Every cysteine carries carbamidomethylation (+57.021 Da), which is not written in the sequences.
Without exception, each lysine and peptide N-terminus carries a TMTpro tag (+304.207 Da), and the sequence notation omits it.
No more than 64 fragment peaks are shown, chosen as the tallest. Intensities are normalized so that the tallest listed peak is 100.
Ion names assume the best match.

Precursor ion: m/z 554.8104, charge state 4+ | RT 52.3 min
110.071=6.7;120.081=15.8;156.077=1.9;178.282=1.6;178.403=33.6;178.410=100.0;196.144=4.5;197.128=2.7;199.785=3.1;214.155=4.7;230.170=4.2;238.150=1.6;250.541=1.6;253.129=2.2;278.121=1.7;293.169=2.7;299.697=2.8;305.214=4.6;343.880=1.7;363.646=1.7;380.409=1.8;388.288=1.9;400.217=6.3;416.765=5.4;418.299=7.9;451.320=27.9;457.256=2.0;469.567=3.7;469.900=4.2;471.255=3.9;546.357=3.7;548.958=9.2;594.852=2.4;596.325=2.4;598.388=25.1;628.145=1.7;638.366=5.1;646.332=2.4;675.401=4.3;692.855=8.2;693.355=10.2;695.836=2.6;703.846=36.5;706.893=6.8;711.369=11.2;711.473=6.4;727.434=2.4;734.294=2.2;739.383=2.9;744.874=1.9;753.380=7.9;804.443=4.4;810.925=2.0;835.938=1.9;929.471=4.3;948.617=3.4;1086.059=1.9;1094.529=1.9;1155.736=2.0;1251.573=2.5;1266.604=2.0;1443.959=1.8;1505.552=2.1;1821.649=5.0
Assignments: 451.320 (y(1)); 598.388 (y(2)); 299.697 (y(2)(2+)); 711.473 (y(3)); 594.852 (y(7)(2+)); 638.366 (y(8)(2+)); 706.893 (y(9)(2+)); 835.938 (y(11)(2+)); 418.299 (b(1)); 546.357 (b(2)); 675.401 (b(3)); 804.443 (b(4)); 471.255 (b(5)(2+)); 703.846 (b(9)(2+)); 753.380 (b(10)(2+)); 744.874 (b(10)-17(2+)); 110.071 (immonium H); 120.081 (immonium F); 305.214 (intact tag)
Top candidate: LQEEHSLQDVIFK and a sodium ion in place of a proton (+21.982 Da), position not fixed by the fragments (strong, 90%)
Protein: Endoplasmic reticulum-Golgi intermediate compartment protein 2 (ERGIC2, Q96RQ1); Location: 134-146; Organism: Homo sapiens; Observed mass: 2215.212 Da

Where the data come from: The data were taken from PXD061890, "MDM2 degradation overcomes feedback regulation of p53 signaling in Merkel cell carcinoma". Organism(s): Homo sapiens. Proteins were proteolysed with trypsin. Spectra were recorded on Orbitrap Fusion Lumos using HCD fragmentation.